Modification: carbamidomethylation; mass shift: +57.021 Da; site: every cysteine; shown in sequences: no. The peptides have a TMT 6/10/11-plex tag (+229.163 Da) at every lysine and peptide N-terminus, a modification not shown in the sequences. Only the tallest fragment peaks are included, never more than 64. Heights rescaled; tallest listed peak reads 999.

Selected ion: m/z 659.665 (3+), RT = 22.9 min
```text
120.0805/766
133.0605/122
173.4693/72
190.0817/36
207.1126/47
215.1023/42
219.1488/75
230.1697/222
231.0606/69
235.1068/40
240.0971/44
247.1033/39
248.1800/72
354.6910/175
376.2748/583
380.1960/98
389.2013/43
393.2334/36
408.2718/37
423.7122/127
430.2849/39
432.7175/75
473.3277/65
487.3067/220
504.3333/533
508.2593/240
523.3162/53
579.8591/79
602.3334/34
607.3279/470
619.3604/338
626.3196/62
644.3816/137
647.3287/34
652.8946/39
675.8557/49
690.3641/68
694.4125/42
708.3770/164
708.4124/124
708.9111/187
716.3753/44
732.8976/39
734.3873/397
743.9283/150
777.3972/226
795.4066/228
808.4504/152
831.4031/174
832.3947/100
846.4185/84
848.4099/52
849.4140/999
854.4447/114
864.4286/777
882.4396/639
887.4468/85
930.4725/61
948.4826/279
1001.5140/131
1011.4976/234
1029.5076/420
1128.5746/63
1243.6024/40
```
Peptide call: YDVTSSFVDDDQK
Match probability: 0.99
Competing matches: none close
PTMs: only the fixed ones | Calculated mass: 1975.9780 Da | Matched intensity: 78% | Bond coverage: 12 of 12 | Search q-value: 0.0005 | Protein match: Rho GDP-dissociation inhibitor-like protein (CTHT_0036910, G0S7N0) | Protein positions: 198-210 | Neutral mass: 1975.973 Da
Fragment annotation: 376.2748 -> y1, 504.3333 -> y2, 619.3604 -> y3, 734.3873 -> y4, 849.4140 -> y5, 948.4826 -> y6, 393.2334 -> b1, 508.2593 -> b2, 607.3279 -> b3, 708.3770 -> b4, 795.4066 -> b5, 882.4396 -> b6, 1029.5076 -> b7, 1128.5746 -> b8, 1243.6024 -> b9, 487.3067 -> y2-NH3, 602.3334 -> y3-NH3, 716.3753 -> y4-H2O, 831.4031 -> y5-H2O, 832.3947 -> y5-NH3, 930.4725 -> y6-H2O, 690.3641 -> b4-H2O, 777.3972 -> b5-H2O, 864.4286 -> b6-H2O, 1011.4976 -> b7-H2O, 854.4447 -> a6, 1001.5140 -> a7, 207.1126 -> SF-CO internal, 215.1023 -> DV internal, 231.0606 -> DD internal, 235.1068 -> SF internal, 120.0805 -> F immonium, 230.1697 -> cleaved tag

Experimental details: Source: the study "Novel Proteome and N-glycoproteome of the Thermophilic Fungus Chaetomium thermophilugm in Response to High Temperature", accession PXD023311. The sample was prepared from Thermochaetoides thermophila. Recorded for this sample: strain: CGMCC 3.17990; material: mycelium; medium: CCM medium; time: 3 days growth; temperature: 30, 50 and 55 °C mixed in one TMT set; fraction: 5. Cleaved with trypsin. The instrument was Q Exactive Plus, and the fragmentation method was HCD.